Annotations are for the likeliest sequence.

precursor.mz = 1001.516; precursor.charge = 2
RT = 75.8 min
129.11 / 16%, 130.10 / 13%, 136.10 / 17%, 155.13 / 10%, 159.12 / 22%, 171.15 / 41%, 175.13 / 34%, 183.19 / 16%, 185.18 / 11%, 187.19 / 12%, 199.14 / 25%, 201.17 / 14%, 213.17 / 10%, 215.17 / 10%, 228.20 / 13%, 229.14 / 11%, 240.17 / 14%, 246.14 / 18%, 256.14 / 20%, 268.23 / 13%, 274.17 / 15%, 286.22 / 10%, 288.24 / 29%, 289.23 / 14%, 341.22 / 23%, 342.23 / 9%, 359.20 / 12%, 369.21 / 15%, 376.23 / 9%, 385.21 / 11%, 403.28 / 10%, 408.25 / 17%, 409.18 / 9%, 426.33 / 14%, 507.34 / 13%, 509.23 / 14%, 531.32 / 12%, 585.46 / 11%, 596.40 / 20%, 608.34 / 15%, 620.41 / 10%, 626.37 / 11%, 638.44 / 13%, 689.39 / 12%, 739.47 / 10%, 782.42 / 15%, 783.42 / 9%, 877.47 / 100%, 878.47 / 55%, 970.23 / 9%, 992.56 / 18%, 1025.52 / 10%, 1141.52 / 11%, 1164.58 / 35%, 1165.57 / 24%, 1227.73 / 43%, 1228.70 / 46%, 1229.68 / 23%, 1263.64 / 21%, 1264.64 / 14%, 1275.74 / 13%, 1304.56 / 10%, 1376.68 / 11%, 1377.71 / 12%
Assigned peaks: immonium Y (136.10), a2 (171.15), y1 (175.13), b2 (199.14), a3 (228.20), b3 (256.14), y2 (274.17), a4 (341.22), b4 (369.21), b5-H2O (408.25), b5 (426.33), b6-H2O (509.23), b7-H2O (608.34), b7 (626.37), b8 (739.47), y8 (877.47), y8 isotope (878.47), y11 (1164.58), y11 isotope (1165.57), y12 (1263.64), y12 isotope (1264.64), y13 (1376.68)
Interpretation: TPGLGTVLVGDDPGSQAYVR, confident
Formula: C87H140N24O30
Calculated mass: 2001.0167 Da
Intensity explained: 47%
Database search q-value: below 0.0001
Protein match: Bifunctional protein FolD (folD, A0QSY5)
Location: 32-51
Residues the ladder does not order: T1-P2, T6-V7, G10-D12, P13-Y18

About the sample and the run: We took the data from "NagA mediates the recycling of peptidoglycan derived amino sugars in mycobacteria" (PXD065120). Sampled organism(s): Mycolicibacterium smegmatis. Recorded for this sample: material: whole cells; medium: Middlebrook 7H9; time: mid-exponential phase (OD600 0.8); genotype: wild type. The enzyme used for digestion was trypsin. The measurements were made on Orbitrap Fusion. Fragments were measured at unit resolution, so match them within 0.5 m/z.